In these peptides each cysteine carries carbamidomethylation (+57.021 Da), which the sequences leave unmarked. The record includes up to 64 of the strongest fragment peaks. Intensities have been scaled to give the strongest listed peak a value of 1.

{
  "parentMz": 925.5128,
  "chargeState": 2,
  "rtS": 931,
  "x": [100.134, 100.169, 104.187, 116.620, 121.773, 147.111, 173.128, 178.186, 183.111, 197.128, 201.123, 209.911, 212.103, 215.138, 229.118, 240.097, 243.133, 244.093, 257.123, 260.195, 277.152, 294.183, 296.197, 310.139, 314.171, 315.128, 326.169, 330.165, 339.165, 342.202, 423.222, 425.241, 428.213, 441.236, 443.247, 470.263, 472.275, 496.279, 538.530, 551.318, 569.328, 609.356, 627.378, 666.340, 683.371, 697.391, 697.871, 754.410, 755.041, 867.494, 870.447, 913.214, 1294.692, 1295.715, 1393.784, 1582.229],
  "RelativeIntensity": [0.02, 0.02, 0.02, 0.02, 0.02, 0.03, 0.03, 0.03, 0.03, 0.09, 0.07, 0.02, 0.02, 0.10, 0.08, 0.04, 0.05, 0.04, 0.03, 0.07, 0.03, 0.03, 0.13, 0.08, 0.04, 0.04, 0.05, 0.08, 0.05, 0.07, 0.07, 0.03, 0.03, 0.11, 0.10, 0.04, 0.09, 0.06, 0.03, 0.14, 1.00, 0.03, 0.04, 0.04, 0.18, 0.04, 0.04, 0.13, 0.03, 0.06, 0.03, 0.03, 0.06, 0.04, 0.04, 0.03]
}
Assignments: 147.111 [y1] | 173.128 [int(TV-CO)] | 183.111 [int(TV-H2O)] | 197.128 [b2-H2O] | 201.123 [int(TV)] | 212.103 [int(NP)] | 215.138 [b2] | 229.118 [int(VE)] | 243.133 [int(EL)] | 244.093 [int(QD)] | 260.195 [y2] | 296.197 [b3-H2O] | 310.139 [int(PPD)] | 314.171 [int(ELA)] | 315.128 [int(AQD)] | 326.169 [int(PDL)] | 330.165 [int(TVE)] | 342.202 [int(VEL)] | 423.222 [int(PPDL)] | 425.241 [b4-H2O] | 428.213 [int(LAQD)] | 443.247 [b4] | 472.275 [y4] | 551.318 [y5-H2O] | 569.328 [y5] | 609.356 [b6-H2O] | 627.378 [b6] | 666.340 [y6-NH3] | 683.371 [y6] | 754.410 [y7] | 867.494 [y8] | 870.447 [b8] | 1294.692 [y12]
Proposed peptide: LTVELAQDLLANPPDLK (very high, 99%)
Mods: none; Calculated mass: 1849.0197 Da; Mass error: -4.7 ppm; Matched intensity: 80%; Bond coverage: 12 of 16; Order not fixed by the main ion series: L1-T2, V3-E4, Q7-D8, P14-D15

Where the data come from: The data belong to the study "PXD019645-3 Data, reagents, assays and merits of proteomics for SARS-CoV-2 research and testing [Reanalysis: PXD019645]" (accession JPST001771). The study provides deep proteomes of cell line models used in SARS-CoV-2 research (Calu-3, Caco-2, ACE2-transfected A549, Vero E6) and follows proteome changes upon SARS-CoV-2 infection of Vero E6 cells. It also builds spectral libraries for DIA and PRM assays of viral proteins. Sample conditions: material: cells. The digest was prepared with trypsin. Instrument: Orbitrap Fusion Lumos.